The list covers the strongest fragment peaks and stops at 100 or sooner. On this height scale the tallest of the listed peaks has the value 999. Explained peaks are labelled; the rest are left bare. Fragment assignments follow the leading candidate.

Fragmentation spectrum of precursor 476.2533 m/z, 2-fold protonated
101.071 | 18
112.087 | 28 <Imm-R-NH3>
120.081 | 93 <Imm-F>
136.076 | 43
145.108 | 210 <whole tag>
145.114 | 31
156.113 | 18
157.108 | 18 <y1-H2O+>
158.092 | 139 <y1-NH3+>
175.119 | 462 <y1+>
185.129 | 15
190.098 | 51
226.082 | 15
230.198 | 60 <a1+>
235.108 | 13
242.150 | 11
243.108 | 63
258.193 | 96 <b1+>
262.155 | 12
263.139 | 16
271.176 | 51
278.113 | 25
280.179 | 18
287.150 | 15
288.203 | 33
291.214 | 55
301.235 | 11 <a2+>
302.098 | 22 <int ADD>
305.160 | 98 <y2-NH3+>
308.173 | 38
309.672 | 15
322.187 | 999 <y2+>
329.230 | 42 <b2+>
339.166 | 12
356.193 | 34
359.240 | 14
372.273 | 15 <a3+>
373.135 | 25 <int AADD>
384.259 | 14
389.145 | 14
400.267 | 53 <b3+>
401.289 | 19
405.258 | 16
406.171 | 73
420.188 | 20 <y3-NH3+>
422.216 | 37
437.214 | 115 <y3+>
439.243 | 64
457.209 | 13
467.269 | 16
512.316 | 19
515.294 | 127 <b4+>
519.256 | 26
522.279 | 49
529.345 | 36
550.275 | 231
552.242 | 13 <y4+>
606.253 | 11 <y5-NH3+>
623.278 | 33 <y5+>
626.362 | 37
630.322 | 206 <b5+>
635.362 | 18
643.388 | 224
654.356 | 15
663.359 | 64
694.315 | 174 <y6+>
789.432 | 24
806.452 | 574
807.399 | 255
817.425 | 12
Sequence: (+144.10)-LAADDFR (confidence 99%)
PTMs: an iTRAQ 4-plex tag on the N-terminus | Calculated mass: 950.4943 Da | Precursor mass error: -2.4 ppm | Matched intensity: 55% | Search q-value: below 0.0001 | Measured neutral mass: 950.492 Da | Order not fixed by the main ion series: none

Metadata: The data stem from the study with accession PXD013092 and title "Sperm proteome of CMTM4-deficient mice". Sample organism: Mus musculus. Recorded for this sample: material: sperm; itraq mix: Cmtm4 knockout and wild type. Digestion enzyme: trypsin. Instrument for these spectra: Q Exactive.